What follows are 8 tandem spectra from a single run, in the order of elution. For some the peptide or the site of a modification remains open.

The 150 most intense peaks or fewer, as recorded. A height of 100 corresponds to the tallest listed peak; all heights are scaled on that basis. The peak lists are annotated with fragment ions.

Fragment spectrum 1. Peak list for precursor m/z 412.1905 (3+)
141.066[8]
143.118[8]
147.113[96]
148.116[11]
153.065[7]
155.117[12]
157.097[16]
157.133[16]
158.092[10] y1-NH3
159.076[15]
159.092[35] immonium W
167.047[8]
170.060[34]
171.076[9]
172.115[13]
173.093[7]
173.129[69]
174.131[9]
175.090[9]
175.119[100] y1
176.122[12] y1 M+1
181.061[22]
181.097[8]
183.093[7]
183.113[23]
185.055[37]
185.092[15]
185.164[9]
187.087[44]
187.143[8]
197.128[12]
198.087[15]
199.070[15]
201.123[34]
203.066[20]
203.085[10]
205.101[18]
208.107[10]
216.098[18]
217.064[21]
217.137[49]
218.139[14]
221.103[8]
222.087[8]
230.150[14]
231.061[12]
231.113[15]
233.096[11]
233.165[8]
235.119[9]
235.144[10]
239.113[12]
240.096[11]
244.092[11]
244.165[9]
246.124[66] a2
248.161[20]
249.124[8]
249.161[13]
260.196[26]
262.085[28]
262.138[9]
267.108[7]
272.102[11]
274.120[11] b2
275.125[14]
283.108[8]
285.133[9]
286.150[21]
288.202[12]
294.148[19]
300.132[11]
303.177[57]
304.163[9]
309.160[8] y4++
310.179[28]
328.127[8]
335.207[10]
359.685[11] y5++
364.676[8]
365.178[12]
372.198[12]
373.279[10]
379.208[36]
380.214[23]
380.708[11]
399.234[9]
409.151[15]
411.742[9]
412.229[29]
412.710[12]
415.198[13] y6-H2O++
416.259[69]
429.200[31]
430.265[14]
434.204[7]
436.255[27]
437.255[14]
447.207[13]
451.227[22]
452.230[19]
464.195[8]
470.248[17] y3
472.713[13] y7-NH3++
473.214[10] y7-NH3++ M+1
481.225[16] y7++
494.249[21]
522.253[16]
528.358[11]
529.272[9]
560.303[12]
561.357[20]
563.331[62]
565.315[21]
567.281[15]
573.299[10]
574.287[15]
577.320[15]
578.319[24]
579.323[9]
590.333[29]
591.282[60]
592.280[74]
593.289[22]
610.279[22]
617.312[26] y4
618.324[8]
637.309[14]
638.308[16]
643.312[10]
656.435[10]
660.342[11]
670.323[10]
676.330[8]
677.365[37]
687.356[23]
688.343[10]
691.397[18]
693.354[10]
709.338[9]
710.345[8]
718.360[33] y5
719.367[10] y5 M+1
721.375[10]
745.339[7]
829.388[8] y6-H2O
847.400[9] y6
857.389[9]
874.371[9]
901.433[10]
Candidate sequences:
1. SWNETFH[Carbamidomethyl]TR: 0.55

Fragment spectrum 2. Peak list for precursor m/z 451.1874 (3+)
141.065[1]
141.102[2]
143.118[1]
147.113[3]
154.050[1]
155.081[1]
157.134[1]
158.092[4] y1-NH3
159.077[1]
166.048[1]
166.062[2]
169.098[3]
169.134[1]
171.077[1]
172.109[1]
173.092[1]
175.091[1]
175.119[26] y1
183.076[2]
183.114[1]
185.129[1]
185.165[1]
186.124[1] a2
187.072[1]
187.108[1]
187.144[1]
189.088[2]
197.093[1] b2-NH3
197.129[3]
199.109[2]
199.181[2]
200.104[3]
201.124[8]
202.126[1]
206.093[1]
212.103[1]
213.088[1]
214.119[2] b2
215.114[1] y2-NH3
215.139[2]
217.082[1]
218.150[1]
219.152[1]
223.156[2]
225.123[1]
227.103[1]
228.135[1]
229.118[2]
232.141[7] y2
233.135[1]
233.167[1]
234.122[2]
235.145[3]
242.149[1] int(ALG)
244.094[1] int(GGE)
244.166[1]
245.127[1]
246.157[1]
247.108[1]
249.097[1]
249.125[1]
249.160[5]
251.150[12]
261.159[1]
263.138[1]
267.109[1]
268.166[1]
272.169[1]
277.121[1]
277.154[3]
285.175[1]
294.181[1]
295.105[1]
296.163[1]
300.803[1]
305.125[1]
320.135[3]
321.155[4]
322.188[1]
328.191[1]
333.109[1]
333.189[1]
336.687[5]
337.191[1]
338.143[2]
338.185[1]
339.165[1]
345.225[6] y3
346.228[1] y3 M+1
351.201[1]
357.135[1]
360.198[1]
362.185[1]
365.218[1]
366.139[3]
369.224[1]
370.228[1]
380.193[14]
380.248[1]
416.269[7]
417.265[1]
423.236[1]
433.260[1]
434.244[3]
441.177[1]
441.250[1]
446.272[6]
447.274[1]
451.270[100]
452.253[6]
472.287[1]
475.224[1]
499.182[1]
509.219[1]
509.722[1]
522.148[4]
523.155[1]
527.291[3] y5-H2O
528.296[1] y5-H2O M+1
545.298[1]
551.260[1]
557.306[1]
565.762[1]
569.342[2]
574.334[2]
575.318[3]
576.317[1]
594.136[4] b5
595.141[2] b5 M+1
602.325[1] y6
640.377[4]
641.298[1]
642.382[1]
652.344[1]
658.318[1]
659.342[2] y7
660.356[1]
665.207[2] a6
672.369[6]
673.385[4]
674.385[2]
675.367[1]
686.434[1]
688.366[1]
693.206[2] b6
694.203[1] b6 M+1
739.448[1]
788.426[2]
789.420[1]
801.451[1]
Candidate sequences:
1. VNPDDVGGEALGR and an iron(III) ion in place of three protons (+52.911 Da), position not fixed by the fragments: 0.90

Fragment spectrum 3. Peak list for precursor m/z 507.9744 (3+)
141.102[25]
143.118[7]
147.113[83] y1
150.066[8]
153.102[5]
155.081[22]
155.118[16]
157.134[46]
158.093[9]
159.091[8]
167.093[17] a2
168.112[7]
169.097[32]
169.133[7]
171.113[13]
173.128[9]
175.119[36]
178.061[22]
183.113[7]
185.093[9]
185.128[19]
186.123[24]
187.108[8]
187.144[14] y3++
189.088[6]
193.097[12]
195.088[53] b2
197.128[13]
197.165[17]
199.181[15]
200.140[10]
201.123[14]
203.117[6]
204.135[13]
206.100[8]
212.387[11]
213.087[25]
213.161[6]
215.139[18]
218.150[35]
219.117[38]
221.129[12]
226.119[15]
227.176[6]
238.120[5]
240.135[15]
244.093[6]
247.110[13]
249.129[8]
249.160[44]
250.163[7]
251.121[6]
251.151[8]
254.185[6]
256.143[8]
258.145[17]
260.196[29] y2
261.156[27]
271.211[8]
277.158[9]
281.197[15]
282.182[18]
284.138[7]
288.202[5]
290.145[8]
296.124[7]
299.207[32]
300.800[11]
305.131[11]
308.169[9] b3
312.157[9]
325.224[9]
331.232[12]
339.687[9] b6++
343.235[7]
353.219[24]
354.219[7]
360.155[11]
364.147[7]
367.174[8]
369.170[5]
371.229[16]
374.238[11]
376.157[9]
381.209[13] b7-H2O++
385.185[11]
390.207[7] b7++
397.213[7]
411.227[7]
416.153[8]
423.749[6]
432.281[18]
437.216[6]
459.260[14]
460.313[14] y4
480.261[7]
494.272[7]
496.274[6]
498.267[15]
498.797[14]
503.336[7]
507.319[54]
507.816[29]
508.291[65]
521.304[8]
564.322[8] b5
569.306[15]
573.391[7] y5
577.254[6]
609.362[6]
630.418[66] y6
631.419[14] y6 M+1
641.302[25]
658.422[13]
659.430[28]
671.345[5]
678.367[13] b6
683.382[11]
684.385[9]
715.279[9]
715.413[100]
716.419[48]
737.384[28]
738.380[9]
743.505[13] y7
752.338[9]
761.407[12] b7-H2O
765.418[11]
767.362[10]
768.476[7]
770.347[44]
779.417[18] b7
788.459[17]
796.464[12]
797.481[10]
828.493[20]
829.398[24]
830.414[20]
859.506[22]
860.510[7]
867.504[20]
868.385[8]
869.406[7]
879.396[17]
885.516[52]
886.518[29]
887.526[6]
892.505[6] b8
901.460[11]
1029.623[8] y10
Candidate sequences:
1. GHLK[Carbamidomethyl]ANTIGISLIK: 0.90
Calculated mass: 1520.9039 Da
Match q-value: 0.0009
Order not fixed by the main ion series: G1-H2

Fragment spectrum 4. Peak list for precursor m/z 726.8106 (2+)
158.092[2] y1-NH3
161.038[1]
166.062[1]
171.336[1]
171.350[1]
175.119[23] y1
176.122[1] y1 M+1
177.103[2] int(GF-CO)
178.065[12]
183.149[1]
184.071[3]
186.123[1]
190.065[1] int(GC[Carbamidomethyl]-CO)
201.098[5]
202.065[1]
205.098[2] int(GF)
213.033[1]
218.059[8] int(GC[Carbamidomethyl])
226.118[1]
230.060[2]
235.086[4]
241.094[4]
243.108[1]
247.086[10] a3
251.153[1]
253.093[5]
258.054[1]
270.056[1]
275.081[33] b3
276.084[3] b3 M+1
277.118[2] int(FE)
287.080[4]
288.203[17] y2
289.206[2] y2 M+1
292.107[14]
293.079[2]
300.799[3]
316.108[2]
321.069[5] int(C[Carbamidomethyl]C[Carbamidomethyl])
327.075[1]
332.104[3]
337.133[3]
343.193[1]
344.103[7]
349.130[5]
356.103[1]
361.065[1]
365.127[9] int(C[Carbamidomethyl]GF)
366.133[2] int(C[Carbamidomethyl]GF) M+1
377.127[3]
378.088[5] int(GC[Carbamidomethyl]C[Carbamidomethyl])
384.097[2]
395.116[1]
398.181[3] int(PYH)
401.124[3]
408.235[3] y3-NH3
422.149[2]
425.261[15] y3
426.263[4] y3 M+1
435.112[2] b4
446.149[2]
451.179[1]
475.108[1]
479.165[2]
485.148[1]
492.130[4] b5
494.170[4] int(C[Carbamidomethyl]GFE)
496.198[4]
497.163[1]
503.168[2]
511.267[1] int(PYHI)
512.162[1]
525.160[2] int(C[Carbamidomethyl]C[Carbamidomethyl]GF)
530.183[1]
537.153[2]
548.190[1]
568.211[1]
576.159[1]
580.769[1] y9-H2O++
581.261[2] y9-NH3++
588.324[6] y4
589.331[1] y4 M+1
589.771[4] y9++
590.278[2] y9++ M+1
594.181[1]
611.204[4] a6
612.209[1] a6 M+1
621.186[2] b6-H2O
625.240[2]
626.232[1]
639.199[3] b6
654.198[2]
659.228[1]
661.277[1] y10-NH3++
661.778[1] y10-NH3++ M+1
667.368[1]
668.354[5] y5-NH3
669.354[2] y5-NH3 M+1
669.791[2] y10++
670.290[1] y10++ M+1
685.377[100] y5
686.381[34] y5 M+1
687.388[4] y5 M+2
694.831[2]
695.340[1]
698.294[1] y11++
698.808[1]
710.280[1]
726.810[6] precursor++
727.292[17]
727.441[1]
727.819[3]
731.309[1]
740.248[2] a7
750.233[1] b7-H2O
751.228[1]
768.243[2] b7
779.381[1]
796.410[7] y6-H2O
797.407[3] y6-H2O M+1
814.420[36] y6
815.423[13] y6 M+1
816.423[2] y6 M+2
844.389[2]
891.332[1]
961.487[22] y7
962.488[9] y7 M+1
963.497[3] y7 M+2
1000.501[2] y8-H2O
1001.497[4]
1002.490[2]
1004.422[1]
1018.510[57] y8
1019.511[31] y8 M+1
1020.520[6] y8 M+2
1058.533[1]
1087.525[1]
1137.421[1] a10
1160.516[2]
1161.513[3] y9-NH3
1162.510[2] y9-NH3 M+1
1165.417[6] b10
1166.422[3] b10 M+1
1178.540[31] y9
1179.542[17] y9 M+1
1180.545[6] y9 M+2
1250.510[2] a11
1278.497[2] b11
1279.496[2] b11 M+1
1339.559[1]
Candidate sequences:
1. GGC[Carbamidomethyl]C[Carbamidomethyl]GFEPYHIR: 0.99
Calculated mass: 1451.6074 Da
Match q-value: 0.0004
Order not fixed by the main ion series: none

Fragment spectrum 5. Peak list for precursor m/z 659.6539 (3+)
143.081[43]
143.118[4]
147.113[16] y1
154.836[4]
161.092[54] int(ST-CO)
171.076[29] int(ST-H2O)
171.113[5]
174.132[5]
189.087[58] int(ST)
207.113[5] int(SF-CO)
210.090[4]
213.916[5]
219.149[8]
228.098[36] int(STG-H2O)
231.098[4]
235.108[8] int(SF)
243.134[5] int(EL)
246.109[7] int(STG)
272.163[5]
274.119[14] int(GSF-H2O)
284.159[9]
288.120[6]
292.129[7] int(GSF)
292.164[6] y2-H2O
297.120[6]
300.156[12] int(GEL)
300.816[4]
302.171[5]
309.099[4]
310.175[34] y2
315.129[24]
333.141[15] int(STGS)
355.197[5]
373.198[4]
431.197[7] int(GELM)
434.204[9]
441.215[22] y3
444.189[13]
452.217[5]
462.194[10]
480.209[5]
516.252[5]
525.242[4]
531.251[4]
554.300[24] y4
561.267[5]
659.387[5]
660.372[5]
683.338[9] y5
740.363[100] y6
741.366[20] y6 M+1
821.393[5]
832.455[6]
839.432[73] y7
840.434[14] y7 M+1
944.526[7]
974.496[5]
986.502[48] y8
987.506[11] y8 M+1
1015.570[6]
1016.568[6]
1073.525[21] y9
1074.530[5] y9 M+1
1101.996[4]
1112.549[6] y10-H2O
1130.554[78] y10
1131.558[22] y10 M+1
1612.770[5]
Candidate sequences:
1. MQNQRSTGSFVGELMYK as its M+1 isotope: 0.98
Calculated mass: 1974.9292 Da
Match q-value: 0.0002
Order not fixed by the main ion series: M1-T7

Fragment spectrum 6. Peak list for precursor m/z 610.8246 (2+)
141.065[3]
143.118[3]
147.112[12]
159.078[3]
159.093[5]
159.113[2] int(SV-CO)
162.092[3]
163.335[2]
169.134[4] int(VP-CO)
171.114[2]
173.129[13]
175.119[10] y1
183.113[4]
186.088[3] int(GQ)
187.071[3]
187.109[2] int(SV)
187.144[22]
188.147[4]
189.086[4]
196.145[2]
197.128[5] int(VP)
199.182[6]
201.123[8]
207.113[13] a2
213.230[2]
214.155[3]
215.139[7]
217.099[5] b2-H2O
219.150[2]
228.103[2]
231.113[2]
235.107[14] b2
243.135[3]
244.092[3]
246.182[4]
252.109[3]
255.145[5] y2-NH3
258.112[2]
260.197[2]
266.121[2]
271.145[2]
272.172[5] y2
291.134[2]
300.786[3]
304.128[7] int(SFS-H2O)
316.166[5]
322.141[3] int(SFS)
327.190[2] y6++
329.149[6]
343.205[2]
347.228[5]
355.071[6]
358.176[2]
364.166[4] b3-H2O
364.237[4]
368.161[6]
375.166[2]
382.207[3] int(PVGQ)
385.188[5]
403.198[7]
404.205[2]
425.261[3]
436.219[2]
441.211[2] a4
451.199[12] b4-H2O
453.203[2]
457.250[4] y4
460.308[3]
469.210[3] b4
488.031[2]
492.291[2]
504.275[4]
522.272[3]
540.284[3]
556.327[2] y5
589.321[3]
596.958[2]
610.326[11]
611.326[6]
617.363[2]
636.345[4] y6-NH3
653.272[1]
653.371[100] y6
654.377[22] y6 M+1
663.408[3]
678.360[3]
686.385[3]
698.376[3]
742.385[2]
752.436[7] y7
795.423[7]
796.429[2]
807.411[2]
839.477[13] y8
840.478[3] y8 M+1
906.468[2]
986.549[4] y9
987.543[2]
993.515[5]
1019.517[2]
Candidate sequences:
1. FSFSVPVGQPR: 0.99
Calculated mass: 1219.6350 Da
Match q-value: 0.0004
Order not fixed by the main ion series: F1-S2, G8-Q9

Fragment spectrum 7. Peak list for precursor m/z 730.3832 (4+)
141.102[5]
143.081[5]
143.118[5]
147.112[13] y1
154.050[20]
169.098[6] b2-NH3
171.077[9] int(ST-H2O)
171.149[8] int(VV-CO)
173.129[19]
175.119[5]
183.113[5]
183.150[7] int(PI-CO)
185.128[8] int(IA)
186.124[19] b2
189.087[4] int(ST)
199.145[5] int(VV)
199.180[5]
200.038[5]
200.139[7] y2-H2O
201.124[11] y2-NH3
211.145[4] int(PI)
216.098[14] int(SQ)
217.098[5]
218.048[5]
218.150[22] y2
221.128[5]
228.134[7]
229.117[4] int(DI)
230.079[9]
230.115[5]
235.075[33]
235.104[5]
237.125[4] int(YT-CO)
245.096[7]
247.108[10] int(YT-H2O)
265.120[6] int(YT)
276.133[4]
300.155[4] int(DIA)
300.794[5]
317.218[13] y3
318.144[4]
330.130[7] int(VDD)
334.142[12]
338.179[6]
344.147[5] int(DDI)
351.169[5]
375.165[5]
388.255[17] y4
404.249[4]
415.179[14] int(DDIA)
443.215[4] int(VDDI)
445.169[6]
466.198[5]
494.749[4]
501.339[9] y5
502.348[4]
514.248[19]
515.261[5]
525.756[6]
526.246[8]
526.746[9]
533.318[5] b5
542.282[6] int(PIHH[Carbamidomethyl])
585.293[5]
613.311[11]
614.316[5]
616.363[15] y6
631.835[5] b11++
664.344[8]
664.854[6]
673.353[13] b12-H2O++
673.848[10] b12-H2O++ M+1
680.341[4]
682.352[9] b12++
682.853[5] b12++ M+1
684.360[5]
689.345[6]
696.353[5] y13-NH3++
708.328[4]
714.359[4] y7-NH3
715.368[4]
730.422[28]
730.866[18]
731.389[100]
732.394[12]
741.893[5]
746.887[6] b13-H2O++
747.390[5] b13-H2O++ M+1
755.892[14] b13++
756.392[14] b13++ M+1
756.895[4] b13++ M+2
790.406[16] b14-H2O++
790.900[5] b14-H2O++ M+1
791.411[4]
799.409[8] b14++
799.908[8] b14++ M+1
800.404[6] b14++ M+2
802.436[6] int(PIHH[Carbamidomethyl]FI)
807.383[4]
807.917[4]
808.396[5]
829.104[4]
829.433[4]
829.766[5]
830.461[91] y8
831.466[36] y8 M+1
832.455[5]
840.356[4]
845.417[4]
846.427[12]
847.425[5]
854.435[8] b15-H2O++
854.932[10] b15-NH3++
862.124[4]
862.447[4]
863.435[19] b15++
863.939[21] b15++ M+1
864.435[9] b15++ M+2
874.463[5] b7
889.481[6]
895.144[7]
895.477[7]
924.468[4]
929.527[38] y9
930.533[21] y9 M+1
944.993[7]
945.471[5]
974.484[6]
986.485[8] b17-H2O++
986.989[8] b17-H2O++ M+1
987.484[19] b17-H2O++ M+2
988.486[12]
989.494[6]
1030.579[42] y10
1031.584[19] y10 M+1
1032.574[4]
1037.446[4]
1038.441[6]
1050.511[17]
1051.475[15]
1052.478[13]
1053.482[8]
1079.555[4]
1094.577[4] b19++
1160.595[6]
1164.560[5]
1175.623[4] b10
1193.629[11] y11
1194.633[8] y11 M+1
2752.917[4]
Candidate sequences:
1. GKPIHH[Carbamidomethyl]FISTSTFSQYTVVDDIAVAK: 0.65
2. GKPIH[Carbamidomethyl]HFISTSTFSQYTVVDDIAVAK: 0.05
Positional isomers that this scan does not fully resolve.

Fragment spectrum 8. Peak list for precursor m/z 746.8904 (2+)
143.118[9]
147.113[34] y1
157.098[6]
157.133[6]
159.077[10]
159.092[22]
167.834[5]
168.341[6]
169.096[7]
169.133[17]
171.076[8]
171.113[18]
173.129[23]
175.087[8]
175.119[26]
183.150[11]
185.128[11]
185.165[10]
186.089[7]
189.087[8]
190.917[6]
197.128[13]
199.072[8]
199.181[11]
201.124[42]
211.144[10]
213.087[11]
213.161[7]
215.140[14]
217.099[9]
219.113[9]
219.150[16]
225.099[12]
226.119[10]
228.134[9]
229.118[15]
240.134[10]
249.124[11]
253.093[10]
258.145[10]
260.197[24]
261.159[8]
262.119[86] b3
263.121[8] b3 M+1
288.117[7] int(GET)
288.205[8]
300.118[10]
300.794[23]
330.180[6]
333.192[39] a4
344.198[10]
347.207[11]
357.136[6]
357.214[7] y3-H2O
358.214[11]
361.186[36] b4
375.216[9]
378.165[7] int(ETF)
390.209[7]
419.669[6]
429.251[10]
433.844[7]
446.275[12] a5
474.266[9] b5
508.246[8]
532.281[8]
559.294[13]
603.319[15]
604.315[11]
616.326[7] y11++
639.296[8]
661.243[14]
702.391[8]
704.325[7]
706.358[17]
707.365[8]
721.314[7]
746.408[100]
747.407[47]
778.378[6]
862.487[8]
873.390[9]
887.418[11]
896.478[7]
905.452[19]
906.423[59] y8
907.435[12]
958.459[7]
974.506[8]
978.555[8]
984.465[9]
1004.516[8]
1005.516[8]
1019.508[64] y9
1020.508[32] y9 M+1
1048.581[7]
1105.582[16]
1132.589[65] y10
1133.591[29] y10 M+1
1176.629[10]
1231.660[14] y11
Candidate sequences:
1. GGFVLLD[Dehydrated]GETFEVK: 0.35
2. GGFVLLDGET[Dehydrated]FEVK: 0.30
3. GGFVLLDGE[Dehydrated]TFEVK: 0.15
4. GGFVLLDGETFE[Dehydrated]VK: 0.05
Positional isomers that this scan does not fully resolve.

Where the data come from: Sample organism: Rattus norvegicus. Recorded for this sample: strain: Sprague-Dawley; material: liver; treatment: none (standard diet alone); dose: 0 mg/kg body weight; medium: standard diet; time: 12 weeks. Digestion of the proteins employed trypsin. How were the spectra acquired? On Q Exactive, using HCD.